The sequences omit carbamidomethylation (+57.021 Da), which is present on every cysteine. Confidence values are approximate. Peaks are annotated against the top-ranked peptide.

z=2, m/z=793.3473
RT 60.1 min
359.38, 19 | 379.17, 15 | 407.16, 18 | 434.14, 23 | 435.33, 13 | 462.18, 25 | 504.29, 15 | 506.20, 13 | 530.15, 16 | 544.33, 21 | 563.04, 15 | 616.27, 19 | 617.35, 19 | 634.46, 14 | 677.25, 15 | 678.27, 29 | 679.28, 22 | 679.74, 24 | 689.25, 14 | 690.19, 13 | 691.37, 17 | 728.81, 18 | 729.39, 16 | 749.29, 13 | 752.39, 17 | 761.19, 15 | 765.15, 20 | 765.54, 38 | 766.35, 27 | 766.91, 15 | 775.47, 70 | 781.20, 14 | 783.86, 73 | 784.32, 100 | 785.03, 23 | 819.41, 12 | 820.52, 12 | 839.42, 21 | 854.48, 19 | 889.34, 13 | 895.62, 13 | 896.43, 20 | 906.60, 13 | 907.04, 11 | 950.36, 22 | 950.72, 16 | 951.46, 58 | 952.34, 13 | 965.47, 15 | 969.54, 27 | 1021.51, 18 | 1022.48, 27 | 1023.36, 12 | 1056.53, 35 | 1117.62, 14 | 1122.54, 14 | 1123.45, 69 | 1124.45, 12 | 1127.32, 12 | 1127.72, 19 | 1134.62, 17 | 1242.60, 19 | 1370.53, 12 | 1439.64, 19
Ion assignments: 407.16 [y3 +FLK]; 544.33 [y4 +H]; 691.37 [y5 +M[Oxidation]]; 854.48 [y6 +Y]; 969.54 [y7 +D]; 1056.53 [y8 +S]; 1242.60 [y10 +DA]; 1370.53 [y11 +Q]; 530.15 [b5]; 1439.64 [b12]; 951.46 [y7-H2O]; 784.32 [precursor-H2O^2+]; 952.34 [y7-H2O iso1]
Interpretation: SQQDASDYM[Oxidation]HFLK (confident, 99%)
Formula: C68H100N18O24S | Theoretical neutral mass: 1584.6879 Da | Residues the ladder does not order: S1-Q2, D4-A5, F11-L12

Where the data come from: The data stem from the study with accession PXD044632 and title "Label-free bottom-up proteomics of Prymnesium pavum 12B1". The specimen is from Prymnesium parvum. Bottom-up label-free proteomics of the haptophyte alga Prymnesium parvum strain 12B1, aimed at finding tryptic peptides that confirm expression of the putative giant PKZILLA polyketide synthase proteins. One cell pellet was digested and injected three times as technical replicates. Sample details: strain: 12B1; material: lyophilized cell pellet; extract: tryptic peptides (urea/SDS lysate). Proteins were cut into peptides with trypsin. Run on Orbitrap Fusion, fragmented with CID. The fragment scans are low resolution (about ±0.5 m/z).